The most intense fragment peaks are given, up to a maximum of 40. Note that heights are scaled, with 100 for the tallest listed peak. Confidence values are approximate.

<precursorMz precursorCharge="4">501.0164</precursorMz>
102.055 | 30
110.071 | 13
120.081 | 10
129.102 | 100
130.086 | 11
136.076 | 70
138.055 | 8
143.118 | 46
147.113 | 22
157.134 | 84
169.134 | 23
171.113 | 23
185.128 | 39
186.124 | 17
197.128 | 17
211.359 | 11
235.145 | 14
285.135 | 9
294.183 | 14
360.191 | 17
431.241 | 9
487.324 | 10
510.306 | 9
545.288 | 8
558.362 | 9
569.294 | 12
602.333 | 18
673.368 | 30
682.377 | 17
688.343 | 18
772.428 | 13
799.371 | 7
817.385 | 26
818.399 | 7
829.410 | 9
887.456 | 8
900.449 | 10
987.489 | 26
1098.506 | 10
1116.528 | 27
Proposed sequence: LAGGKPVYVEGLEE[Methyl]NHFK (85%)
Chemical formula: C92H141N23O27
Error: -0.1 ppm
Share of listed intensity explained: 78%
Backbone bonds with an ion: 9 of 17
Measured neutral mass: 2000.036 Da
Order not fixed by the main ion series: L1-A2, G3-V9, G11-L12
Ions assigned: 102.055 = imm E; 110.071 = imm H; 120.081 = imm F; 129.102 = y1-H2O; 130.086 = y1-NH3; 136.076 = imm Y; 143.118 = internal GL-CO; 147.113 = y1; 157.134 = a2; 169.134 = internal PV-CO; 171.113 = internal GL; 185.128 = b2; 186.124 = internal GK; 197.128 = internal PV; 285.135 = internal HF; 294.183 = y2; 360.191 = internal PVY; 431.241 = y3; 545.288 = y4; 688.343 = y5; 799.371 = y6-H2O; 817.385 = y6; 900.449 = y16-NH3²⁺; 987.489 = y8; 1116.528 = y9

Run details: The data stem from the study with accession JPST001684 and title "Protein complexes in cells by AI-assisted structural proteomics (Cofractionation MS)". The sample analysed here came from Bacillus subtilis subsp. subtilis str. 168. Conditions of this sample: strain: 168. Proteolytic enzyme: trypsin. Instrument: Q Exactive.